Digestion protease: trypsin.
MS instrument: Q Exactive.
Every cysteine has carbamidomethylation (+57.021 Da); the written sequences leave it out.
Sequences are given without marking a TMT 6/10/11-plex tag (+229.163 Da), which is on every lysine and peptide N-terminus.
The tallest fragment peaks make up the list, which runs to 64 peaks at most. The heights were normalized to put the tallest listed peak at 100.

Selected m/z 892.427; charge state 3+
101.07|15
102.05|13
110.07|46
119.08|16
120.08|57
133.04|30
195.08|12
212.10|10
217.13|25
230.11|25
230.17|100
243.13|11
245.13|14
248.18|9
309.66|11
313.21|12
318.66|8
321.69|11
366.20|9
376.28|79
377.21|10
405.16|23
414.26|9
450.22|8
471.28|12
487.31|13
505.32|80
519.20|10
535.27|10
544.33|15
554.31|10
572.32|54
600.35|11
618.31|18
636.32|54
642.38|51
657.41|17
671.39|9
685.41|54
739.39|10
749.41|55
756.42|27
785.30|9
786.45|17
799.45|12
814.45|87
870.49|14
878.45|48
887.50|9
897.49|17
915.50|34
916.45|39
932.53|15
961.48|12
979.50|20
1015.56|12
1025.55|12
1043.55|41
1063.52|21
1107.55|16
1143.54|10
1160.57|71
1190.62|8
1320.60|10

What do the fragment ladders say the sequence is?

Precursor m/z = 892.427, charge = 3+, neutral mass = 2674.259 Da.

Reading the y ions from the C-terminus, with water plus a proton (19.018) as the start:
y1 376.28: +357.26 = K(+229.16)
y2 505.32: +129.04 = E
y3 642.38: +137.06 = H
y4 756.42: +114.04 = N
y5 916.45: +160.03 = C(+57.02)
y6 1063.52: +147.07 = F
y7 1160.57: +97.05 = P
y8 1320.60: +160.03 = C(+57.02)
What is left from the last y ion to MH+: 1354.67 = residues not identified by this step

Series: b; read from: N-terminus; start: a proton (1.007):
b1 377.21: +376.20 = M(+15.99) with the terminal +229.16
b3 535.27: +158.06 = possibly A + S, or G + T (order not shown)
b4 636.32: +101.05 = T
b5 749.41: +113.09 = L/I
b6 878.45: +129.04 = E
b7 979.50: +101.05 = T
b8 1107.55: +128.05 = Q

The complement of y 1320.60 lies 248.12 from b 1107.55: possibly F + T (order not shown)

That gives M(+15.99){158.06}TLETQ{248.12}CPFCNHEK; these steps do not settle the rest. Leu and Ile weigh the same, so both are written L.

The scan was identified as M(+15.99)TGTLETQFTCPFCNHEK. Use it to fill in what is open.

- TG: calculated 158.069, observed 158.06
- FT: calculated 248.116, observed 248.12
Calculated mass 2674.260 Da; observed 2674.259 Da.

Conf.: 0.99
Ion assignments: 376.28 y1; 505.32 y2; 642.38 y3; 321.69 y3++; 756.42 y4; 916.45 y5; 1063.52 y6; 1160.57 y7; 1320.60 y8; 377.21 b1; 535.27 b3; 636.32 b4; 749.41 b5; 878.45 b6; 979.50 b7; 1107.55 b8; 487.31 y2-H2O; 739.39 y4-NH3; 450.22 y5-NH3++; 1143.54 y7-NH3; 414.26 b2-CH4SO; 471.28 b3-CH4SO; 572.32 b4-CH4SO; 618.31 b4-H2O; 685.41 b5-CH4SO; 814.45 b6-CH4SO; 915.50 b7-CH4SO; 961.48 b7-H2O; 1043.55 b8-CH4SO; 1190.62 b9-CH4SO; 212.10 int(TQ-H2O); 217.13 int(PF-CO); 230.11 int(TQ); 243.13 int(LE); 245.13 int(PF); 405.16 int(CPF); 519.20 int(PFCN); 785.30 int(PFCNHE); 101.07 immonium Q; 102.05 immonium E; 110.07 immonium H; 120.08 immonium F; 133.04 immonium C(cam); 230.17 intact tag